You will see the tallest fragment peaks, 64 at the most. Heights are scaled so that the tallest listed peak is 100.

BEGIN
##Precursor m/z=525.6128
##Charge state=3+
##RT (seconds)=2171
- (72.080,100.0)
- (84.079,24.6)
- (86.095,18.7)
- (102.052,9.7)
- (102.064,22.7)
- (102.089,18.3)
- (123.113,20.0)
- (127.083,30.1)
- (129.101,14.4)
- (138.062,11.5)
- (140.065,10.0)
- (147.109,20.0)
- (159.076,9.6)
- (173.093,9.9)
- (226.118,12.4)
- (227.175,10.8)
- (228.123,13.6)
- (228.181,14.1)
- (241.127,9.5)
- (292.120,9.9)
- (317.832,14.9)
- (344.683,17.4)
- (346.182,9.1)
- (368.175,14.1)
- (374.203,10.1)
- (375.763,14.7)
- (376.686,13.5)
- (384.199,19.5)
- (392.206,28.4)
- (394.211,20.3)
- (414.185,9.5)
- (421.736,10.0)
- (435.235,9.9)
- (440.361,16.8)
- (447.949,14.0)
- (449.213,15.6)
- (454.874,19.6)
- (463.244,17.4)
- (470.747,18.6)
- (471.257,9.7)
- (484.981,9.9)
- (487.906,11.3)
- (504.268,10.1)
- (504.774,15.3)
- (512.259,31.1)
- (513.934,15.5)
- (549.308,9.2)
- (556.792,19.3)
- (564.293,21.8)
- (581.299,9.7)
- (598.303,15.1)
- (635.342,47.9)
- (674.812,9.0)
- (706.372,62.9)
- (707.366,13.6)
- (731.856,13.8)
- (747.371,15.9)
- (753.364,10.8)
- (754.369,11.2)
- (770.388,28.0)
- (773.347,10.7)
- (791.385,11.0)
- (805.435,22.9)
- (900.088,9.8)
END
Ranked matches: {"HVFGASK(carb)VAATASTGK": 0.90}
Modifications: carbamylation on K7
Explained intensity: 51%
Bonds covered: 9 of 15
Peak identities:
72.080 V immonium
84.079 K-NH3 immonium
129.101 y1-H2O
147.109 y1
159.076 internal-AS
173.093 internal-AT
344.683 y8-H2O^2
374.203 y4-H2O
376.686 b7-H2O^2
384.199 b3
392.206 y4
394.211 y9-H2O^2
435.235 b8^2
463.244 y5
470.747 b9^2
512.259 b5
556.792 b11^2
564.293 y6
635.342 y7
706.372 y8
753.364 b7-NH3
770.388 b7
805.435 y9

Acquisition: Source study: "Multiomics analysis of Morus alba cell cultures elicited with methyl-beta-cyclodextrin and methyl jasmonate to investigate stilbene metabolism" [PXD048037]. Organism of origin: Morus alba. Experimental condition: material: suspension culture cells; extract: total protein, phenol extraction, tryptic digest. Proteins were cut into peptides with trypsin. Measured on 6550 iFunnel Q-TOF LC/MS (CID).